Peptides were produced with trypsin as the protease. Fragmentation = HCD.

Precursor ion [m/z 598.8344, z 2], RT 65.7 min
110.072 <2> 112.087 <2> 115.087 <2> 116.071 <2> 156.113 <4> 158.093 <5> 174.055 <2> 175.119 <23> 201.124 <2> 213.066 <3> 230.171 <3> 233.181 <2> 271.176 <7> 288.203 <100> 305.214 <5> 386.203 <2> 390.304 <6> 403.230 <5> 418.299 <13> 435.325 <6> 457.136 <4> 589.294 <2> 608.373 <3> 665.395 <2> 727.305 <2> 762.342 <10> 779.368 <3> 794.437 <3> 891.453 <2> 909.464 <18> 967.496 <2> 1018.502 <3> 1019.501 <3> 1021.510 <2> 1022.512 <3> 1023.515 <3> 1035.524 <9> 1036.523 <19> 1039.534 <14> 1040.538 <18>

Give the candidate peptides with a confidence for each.
[TMTpro]-IW[Trp->Kynurenin]GEDLR
Estimated confidence: good, 90%

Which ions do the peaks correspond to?
y1 (175.119) | y2 (288.203) | y3 (403.230) | y5 (589.294) | y6 (779.368) | b1 (418.299) | b2 (608.373) | b3 (665.395) | b4 (794.437) | b5 (909.464) | y1-NH3 (158.093) | y2-NH3 (271.176) | y3-NH3 (386.203) | y6-NH3 (762.342) | b5-H2O (891.453) | a1 (390.304) | Imm-R-NH3 (112.087) | intact tag (305.214)